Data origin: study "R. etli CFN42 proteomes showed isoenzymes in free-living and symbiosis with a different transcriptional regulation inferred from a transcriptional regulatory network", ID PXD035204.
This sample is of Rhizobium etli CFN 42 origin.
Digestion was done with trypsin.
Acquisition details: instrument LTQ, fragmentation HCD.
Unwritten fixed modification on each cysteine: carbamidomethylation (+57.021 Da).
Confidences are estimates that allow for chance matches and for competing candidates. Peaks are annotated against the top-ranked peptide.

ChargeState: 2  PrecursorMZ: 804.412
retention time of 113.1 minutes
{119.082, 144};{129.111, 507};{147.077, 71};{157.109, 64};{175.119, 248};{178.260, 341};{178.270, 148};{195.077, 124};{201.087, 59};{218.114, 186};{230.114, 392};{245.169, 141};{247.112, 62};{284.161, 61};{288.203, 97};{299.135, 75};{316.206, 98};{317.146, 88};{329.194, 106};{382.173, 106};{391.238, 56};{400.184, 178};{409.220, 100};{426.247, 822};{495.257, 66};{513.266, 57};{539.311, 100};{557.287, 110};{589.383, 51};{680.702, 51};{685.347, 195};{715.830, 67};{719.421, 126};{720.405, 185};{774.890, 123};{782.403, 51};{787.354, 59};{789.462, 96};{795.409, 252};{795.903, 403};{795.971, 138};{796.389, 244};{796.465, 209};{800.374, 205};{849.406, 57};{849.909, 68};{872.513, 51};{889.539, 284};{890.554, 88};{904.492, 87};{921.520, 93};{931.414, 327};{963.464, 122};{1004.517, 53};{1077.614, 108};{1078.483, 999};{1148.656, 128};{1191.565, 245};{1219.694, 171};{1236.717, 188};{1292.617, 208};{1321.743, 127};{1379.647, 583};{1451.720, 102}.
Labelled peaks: precursor-NH3 2+ (795.903), precursor-H2O 2+ (795.409), y1 (175.119), y12 (1451.720), y1-H2O (157.109), b7 (787.354)
Interpretation: RPSESTEIWTFVR
Certainty: 90%
Modifications: none
Molecular formula: C72H110N20O22
Matched intensity: 10%
Bonds covered: 3 of 12
Organism: Rhizobium etli
Probable co-eluting peptide: TQSTIFMDQMPPGR (2+), giving b2 (230.114), b3 (317.146), y3 (329.194), y4 (426.247), y5 (557.287), y6 (685.347), y7 (800.374), y8 (931.414), y9 (1078.483), y10 (1191.565), y11 (1292.617), y12 (1379.647)